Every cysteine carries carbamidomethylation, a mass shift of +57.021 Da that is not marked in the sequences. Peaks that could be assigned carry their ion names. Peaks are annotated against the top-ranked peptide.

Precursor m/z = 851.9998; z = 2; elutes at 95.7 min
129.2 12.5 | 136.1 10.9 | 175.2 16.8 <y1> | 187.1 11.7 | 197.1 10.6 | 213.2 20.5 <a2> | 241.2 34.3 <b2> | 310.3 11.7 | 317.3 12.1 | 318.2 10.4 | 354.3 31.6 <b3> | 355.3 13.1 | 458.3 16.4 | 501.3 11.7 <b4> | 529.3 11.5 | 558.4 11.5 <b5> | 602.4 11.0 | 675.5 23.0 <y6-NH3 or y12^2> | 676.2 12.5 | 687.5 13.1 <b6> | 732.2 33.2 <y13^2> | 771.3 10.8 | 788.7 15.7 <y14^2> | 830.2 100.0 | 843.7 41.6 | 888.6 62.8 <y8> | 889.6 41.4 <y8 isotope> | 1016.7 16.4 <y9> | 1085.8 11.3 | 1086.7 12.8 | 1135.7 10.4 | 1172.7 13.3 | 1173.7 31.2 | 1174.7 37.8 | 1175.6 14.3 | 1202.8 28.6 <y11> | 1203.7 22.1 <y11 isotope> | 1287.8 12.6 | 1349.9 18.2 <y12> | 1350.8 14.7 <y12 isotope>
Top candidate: [+26.0157]-TLLFGEKPVTVFGIR
Certainty: high
Monoisotopic mass: 1701.9818 Da | Error: +1.9 ppm | Matched intensity: 49% | Observed mass: 1701.985 Da

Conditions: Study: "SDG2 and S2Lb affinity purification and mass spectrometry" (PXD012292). The biological material was derived from Arabidopsis thaliana. Affinity purification-mass spectrometry was used to identify proteins interacting with the Arabidopsis histone H3K4 methyltransferase SDG2 and the COMPASS-like subunit S2Lb. Immunoprecipitates from myc-SDG2 and S2Lb-GFP expressing seedlings were compared with wild-type seedling controls across biological replicates. The proteins were cleaved with trypsin. What were the spectra measured on? Orbitrap Fusion. Fragment m/z values are accurate only to about 0.5.